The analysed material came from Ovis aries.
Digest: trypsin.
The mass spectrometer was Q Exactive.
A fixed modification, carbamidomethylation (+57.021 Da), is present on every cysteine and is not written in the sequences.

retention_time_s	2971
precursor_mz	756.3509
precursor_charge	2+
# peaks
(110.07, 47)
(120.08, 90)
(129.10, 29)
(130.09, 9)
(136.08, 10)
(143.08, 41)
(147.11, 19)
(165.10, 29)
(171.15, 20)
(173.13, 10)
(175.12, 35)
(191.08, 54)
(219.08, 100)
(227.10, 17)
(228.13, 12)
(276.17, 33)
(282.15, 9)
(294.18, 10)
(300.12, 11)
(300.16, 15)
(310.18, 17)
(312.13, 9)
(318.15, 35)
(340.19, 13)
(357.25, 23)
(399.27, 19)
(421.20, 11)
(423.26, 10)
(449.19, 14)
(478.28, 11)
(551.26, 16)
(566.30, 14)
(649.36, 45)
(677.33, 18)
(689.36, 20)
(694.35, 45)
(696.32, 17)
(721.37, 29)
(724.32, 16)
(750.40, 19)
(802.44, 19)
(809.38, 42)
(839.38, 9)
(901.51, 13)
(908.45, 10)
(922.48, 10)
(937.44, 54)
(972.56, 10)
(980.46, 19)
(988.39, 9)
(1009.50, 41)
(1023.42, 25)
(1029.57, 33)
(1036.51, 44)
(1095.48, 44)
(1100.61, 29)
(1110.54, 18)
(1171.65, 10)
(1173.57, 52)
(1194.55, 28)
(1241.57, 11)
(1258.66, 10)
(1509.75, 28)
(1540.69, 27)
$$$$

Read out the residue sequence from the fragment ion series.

Precursor neutral mass is 1510.687 Da (m/z 756.3509, charge state 2+).

y series, C-terminal residue first, counted from water plus a proton (19.018):
y1 147.11: +128.09 = K
y2 310.18: +163.07 = Y
y3 423.26: +113.08 = L/I
y5 649.36: +226.10 = a gap, perhaps E + P
y6 750.40: +101.04 = T
y8 980.46: +230.06 = possibly D + D
y9 1095.48: +115.02 = D
y10 1194.55: +99.07 = V
Final y -> MH+: 317.14 = a gap of unknown composition

In the b series, reading runs from the N-terminus and begins at a proton (1.007):
b2 219.08: +218.07 = a gap, perhaps A + M(+15.99), or M + S
b3 318.15: +99.07 = V

These singly charged ions give only part of the sequence: {218.07}VVD{230.06}T{226.10}LYK. Any L could be I.

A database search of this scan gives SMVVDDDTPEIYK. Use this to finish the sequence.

SM weighs 218.073, for the gap of 218.07.
DD weighs 230.054, for the gap of 230.06.
PE weighs 226.095, for the gap of 226.10.
Peptide mass: 1510.686 Da (calculated).

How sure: near certain
Ion assignments:
| m/z | ion |
|---|---|
| 147.11 | y1+ |
| 310.18 | y2+ |
| 423.26 | y3+ |
| 649.36 | y5+ |
| 750.40 | y6+ |
| 980.46 | y8+ |
| 1095.48 | y9+ |
| 1194.55 | y10+ |
| 219.08 | b2+ |
| 318.15 | b3+ |
| 129.10 | y1-H2O+ |
| 130.09 | y1-NH3+ |
| 191.08 | a2+ |
| 340.19 | int. PEI |
| 136.08 | Y immonium |